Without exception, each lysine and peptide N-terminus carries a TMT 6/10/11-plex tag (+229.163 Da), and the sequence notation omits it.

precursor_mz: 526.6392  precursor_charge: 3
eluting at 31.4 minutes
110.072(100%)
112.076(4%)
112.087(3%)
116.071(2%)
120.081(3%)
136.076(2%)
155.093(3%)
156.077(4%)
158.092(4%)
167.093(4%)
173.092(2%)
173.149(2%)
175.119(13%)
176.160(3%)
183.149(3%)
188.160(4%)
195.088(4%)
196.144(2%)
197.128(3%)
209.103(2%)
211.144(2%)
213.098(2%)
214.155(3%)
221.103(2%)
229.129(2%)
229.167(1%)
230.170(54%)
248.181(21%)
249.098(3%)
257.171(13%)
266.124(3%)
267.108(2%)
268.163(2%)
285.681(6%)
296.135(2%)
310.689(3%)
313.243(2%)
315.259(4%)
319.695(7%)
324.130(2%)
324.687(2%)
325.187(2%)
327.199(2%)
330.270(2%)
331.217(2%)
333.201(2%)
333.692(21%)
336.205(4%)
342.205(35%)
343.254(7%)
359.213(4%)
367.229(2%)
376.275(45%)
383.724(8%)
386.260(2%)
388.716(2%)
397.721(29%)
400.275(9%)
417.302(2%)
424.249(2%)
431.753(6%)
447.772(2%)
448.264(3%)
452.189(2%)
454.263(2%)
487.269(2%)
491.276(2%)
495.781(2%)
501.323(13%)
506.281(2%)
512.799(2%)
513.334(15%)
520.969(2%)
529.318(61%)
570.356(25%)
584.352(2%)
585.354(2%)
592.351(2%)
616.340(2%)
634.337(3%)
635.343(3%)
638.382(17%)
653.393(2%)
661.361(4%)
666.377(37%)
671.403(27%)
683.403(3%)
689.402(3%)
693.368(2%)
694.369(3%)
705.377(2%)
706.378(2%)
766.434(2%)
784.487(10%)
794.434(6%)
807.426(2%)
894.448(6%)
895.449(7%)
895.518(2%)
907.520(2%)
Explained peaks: y1 at 376.28, y2 at 513.33, y2²⁺ at 257.17, y3 at 570.36, y3²⁺ at 285.68, y4 at 671.40, y4²⁺ at 336.21, y5 at 784.49, b1 at 343.25, b2 at 400.28, b3 at 529.32, b4 at 666.38, b4²⁺ at 333.69, b5 at 794.43, b5²⁺ at 397.72, b6 at 907.52, b6²⁺ at 454.26, y4-H2O at 653.39, y4-H2O²⁺ at 327.20, y6-NH3 at 895.52, y6-H2O²⁺ at 447.77, y6-NH3²⁺ at 448.26, b4-H2O²⁺ at 324.69, b5-H2O²⁺ at 388.72, b7-H2O²⁺ at 495.78, a1 at 315.26, a3 at 501.32, a4 at 638.38, p-NH3³⁺ at 520.97, internal GH-CO at 167.09, internal GH at 195.09, internal EH-H2O at 249.10, internal HQ at 266.12, internal EH at 267.11, internal TGH at 296.14, internal GEH at 324.13, internal GEHQ at 452.19, H immonium at 110.07, tag ion at 230.17
ID: IGEHQLTGHK (0.99)
Modifications: only the fixed ones | Cleavages seen: 9 of 9 | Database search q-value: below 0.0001 | Protein match: 5'-AMP-activated protein kinase catalytic subunit alpha-2 (PRKAA2, Q2LGF9) | Location: 32-41 | Taxon: Equus caballus | Order not shown by the fragments: none

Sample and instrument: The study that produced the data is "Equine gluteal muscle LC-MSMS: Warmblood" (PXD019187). This one is from Equus caballus. Recorded for this sample: strain: Warmblood; material: gluteus medius muscle; mixed groups: myofibrillar myopathy and control horses in one TMT10 set; extract: RIPA buffer protein extract, tryptic peptides. The digest was prepared with trypsin. The mass spectrometer used for acquisition was Q Exactive HF.